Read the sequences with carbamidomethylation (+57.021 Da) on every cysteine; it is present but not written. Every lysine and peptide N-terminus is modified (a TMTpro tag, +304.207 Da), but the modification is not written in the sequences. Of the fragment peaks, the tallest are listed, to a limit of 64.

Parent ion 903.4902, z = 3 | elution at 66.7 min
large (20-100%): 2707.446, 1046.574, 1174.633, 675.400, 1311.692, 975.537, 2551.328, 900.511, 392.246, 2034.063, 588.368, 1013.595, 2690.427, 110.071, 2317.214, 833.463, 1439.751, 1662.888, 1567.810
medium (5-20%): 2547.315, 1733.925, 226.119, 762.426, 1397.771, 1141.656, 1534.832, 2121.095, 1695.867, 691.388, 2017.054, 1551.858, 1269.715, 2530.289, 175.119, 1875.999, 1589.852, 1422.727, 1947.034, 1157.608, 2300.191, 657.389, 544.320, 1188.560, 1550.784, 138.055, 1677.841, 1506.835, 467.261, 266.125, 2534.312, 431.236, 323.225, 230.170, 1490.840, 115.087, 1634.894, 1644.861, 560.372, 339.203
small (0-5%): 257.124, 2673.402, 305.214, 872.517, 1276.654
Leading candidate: SPVSPQLQQQHQAAAAAFLQQR
Confidence: 99%
Modified residues: only the fixed ones | Monoisotopic mass: 2707.4479 Da | Error: +0.3 ppm | Bonds covered: 17 of 21 | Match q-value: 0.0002 | Protein match: Cytoplasmic polyadenylation element binding protein 2 (Cpeb2, A0ABK0LST5) | Taxon: Rattus norvegicus | Order not fixed by the main ion series: P2-V3, P5-Q6
Ions assigned: 1046.574 y10, 1174.633 y11, 675.400 b4, 1311.692 y12, 975.537 y9, 900.511 b6, 392.246 b1, 2034.063 y18, 588.368 b3, 1013.595 b7, 110.071 imm. H, 2317.214 y21, 833.463 y7, 1439.751 y13, 1662.888 b12, 1567.810 y14, 1733.925 b13, 226.119 int(PQ), 762.426 y6, 1397.771 b10, 1141.656 b8, 1534.832 b11, 2121.095 y19, 1695.867 y15, 691.388 y5, 1269.715 b9, 175.119 y1, 1875.999 b15, 1422.727 y13-NH3, 1947.034 b16, 1157.608 y11-NH3, 2300.191 y21-NH3, 657.389 b4-H2O, 544.320 y4, 1550.784 y14-NH3, 1506.835 a11, 467.261 int(PQLQ), 266.125 int(QH), 431.236 y3, 1634.894 a12, 560.372 a3, 339.203 int(PQL), 257.124 int(QQ), 305.214 whole tag, 872.517 a6

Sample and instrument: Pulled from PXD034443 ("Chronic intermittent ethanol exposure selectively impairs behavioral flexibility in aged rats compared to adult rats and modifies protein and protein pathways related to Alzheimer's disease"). Species: Rattus norvegicus. Sample details: material: hippocampus; time: young adult (8 weeks old at start); tmt mix: ethanol gavage and water gavage rats; fraction: 7. The protease here was trypsin. The spectra were recorded on Q Exactive HF.